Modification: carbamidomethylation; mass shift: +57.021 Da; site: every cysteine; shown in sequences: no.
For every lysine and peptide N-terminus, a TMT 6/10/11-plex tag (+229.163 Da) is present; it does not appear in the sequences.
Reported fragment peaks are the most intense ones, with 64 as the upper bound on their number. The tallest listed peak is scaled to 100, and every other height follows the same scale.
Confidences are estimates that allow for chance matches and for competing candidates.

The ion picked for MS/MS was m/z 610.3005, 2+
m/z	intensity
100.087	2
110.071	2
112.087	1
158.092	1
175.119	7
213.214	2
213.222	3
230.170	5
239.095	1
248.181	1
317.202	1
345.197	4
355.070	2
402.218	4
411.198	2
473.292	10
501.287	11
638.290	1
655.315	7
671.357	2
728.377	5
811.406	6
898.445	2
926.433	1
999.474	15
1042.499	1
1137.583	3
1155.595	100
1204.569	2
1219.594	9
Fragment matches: 112.087 = Imm-R-NH3, 158.092 = y1-NH3, 175.119 = y1, 230.170 = whole tag, 317.202 = a1, 345.197 = b1, 402.218 = b2, 473.292 = a3, 501.287 = b3, 655.315 = y7-CH4SO, 671.357 = b5, 728.377 = b6, 811.406 = y9-CH4SO, 898.445 = b8, 1219.594 = parent
Assignment: DGVP[Oxidation]GGP[Oxidation]GM[Oxidation]R
ID confidence: 0.75
Also possible: something unlisted (0.25)
Measured neutral mass: 1218.586 Da

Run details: The sample was taken from Homo sapiens. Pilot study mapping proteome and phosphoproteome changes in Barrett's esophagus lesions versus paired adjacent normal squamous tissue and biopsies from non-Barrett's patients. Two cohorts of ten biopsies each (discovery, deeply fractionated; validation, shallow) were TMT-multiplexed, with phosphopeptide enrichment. Recorded for this sample: material: esophageal biopsy; multiplexed: Barrett's esophagus, paired adjacent normal and non-Barrett's control biopsies. Digestion of the proteins employed trypsin. Instrument of acquisition: Q Exactive HF-X. Fragment peaks have been charge-reduced to 1+ wherever their charge could be determined.